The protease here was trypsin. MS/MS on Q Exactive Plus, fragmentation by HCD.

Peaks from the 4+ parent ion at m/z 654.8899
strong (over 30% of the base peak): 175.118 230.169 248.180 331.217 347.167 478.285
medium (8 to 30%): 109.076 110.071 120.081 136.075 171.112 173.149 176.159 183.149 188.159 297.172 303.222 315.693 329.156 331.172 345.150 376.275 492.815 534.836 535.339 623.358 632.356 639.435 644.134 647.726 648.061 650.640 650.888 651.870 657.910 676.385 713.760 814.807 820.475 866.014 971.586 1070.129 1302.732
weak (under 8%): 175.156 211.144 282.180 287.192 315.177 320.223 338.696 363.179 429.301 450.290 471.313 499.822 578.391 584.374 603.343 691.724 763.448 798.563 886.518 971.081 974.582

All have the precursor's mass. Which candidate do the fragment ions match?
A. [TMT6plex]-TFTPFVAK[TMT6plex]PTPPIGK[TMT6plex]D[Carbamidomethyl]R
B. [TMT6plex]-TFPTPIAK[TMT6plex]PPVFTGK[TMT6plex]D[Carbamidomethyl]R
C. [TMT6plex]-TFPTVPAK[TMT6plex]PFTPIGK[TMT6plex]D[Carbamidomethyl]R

B = [TMT6plex]-TFPTPIAK[TMT6plex]PPVFTGK[TMT6plex]D[Carbamidomethyl]R. A count of matched b and y ions gives 11 for A, 16 for B and 11 for C.

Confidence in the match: 0.90
Annotated peaks:
230.17  intact tag
478.29  b2
175.12  y1
331.22  b1
347.17  y2
657.91  b8++
648.06  y13+++ iso1
651.87  y9++
676.39  b4
120.08  Imm-F
1302.73  y9
183.15  internal PI-CO
647.73  y13+++
814.81  b16+++
713.76  y15+++
639.44  internal PIAK[TMT6plex]
971.59  y13++ iso1
303.22  a1
866.01  y11++
329.16  y2-H2O
650.64  prec-NH3++++
650.89  prec-NH3++++ iso1
1070.13  y15++
211.14  internal PI
429.30  internal AK[TMT6plex]
971.08  y13++
603.34  y8++
450.29  a2
282.18  internal PIA
886.52  b6